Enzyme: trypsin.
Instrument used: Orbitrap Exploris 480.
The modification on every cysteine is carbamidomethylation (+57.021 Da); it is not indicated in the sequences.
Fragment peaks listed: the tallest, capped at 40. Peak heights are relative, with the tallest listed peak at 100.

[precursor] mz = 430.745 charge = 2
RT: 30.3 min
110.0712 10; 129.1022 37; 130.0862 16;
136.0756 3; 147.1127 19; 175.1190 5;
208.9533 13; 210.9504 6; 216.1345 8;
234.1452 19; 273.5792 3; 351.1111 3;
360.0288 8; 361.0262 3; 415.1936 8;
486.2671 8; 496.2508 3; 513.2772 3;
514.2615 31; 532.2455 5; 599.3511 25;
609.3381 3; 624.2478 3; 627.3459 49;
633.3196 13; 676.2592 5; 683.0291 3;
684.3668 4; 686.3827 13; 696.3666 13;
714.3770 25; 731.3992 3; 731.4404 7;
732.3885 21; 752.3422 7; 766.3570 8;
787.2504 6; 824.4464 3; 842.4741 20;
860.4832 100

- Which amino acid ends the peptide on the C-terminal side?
  K = lysine.

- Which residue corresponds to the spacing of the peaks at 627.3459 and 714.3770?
  The interval measures 87.0311 and matches serine (S), residue mass 87.0320.

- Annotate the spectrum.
  y1-H2O 129.10; y1-NH3 130.09; y1 147.11; y2-H2O 216.13; y2 234.15; b3 415.19; a4 486.27; b4-H2O 496.25; b4 514.26; a5 599.35; b5-H2O 609.34; b5 627.35; a6 686.38; b6-H2O 696.37; b6 714.38; y6 731.44; prec 860.48

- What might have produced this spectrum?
  1. EREVLSK	high, 99%

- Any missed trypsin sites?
  1; cleavage was missed after R2.